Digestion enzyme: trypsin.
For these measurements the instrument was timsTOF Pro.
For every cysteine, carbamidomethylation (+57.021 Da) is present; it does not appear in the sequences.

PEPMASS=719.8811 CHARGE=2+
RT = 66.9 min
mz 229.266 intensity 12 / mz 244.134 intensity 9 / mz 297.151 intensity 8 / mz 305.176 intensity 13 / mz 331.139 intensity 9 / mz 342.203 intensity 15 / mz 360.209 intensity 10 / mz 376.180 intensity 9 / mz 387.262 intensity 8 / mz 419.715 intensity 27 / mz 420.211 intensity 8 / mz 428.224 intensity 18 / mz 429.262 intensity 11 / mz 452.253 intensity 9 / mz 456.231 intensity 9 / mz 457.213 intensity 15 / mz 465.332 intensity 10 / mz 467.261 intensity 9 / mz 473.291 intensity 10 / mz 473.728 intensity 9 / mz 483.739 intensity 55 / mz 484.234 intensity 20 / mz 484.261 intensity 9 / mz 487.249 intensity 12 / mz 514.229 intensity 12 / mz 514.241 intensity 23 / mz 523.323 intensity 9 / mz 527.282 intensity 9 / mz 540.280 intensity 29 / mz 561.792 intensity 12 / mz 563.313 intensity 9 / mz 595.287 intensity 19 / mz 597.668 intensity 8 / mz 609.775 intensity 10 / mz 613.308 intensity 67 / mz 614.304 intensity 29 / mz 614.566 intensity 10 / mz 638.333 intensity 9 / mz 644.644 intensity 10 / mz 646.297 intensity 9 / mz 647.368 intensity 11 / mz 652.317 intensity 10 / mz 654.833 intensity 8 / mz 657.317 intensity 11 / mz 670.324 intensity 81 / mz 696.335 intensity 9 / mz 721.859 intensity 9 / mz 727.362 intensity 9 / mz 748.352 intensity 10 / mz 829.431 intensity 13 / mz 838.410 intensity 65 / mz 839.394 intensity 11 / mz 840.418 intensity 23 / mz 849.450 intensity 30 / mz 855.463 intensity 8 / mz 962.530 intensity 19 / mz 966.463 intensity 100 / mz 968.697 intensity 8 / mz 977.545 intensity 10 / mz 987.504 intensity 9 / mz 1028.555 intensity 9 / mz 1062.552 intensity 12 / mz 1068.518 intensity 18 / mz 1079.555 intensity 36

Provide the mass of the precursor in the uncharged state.
The neutral mass is 1437.748 Da, from (m/z − 1.00728) × 2.

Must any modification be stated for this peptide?
No reportable modification.

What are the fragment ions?
360.209: y3 +LDL; 473.291: y4 +L; 457.213: b4; 514.241: b5 +G; 613.308: b6 +V; 670.324: b7 +G; 838.410: b9 +PA; 419.715: b9++; 966.463: b10 +Q; 483.739: b10++; 1079.555: b11 +L; 540.280: b11++; 342.203: y3-H2O; 595.287: b6-H2O; 652.317: b7-H2O; 297.151: int(PAQ); 523.323: int(PAQLL)

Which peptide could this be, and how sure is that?
THFAGVGPAQLLDL - firm, 99%

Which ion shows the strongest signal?
The peak at m/z 966.463 is the ion b10, which here means the first 10 residues (THFAGVGPAQ), charge 1+.